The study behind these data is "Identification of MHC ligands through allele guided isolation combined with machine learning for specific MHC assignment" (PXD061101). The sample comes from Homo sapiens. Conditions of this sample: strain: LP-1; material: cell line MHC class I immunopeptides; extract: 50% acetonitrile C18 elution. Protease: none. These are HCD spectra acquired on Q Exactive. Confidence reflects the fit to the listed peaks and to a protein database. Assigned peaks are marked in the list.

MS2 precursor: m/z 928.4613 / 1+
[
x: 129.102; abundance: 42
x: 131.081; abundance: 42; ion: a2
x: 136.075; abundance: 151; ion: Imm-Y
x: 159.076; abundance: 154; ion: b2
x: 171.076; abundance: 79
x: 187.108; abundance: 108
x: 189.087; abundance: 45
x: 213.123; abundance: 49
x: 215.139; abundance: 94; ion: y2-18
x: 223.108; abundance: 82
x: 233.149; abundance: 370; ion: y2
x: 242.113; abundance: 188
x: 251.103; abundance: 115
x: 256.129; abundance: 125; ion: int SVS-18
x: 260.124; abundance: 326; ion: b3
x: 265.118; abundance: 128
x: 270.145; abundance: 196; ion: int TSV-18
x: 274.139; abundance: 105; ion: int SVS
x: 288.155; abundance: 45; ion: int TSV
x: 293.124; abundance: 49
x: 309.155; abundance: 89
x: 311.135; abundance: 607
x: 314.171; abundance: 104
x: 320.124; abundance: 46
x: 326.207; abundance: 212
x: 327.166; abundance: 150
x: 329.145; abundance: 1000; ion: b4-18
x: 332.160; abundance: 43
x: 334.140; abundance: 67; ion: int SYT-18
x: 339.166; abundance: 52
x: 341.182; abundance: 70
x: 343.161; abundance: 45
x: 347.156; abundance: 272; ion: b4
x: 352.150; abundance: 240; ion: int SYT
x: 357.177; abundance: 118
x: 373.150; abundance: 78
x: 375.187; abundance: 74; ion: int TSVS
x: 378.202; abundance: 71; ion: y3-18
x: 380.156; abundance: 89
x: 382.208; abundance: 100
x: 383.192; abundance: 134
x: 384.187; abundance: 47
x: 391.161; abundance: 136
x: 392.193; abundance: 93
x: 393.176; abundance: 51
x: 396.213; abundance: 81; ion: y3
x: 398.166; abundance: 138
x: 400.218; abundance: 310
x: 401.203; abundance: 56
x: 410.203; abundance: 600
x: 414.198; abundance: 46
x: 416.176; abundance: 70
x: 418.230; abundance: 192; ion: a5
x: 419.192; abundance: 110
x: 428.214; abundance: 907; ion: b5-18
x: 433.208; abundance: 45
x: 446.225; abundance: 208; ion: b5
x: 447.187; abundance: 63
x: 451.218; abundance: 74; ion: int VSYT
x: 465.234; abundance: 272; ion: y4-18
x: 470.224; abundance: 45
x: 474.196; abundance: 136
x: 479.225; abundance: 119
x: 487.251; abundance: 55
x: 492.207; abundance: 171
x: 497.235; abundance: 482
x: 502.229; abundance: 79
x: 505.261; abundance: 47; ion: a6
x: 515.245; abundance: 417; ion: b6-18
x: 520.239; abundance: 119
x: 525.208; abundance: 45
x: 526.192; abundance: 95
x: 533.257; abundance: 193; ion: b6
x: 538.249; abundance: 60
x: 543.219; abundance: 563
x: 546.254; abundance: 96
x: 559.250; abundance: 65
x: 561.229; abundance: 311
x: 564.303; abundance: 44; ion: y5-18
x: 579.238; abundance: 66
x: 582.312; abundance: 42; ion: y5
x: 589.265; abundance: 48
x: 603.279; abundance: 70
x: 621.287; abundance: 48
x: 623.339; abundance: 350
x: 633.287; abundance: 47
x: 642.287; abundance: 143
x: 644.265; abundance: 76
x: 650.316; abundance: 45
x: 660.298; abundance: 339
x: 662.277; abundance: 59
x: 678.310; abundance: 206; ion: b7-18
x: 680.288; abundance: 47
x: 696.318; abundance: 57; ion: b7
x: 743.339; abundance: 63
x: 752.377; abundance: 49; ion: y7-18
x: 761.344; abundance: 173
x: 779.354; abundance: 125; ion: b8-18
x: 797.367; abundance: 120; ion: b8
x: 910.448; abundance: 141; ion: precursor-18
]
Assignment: SATSVSYTL [high]
PTMs: none; Formula: C40H65N9O16; Theoretical neutral mass: 927.4549 Da; Mass error: -1.0 ppm; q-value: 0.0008; Organism: Homo sapiens; Neutral mass: 927.454 Da; Stretches of unproven order: S1-A2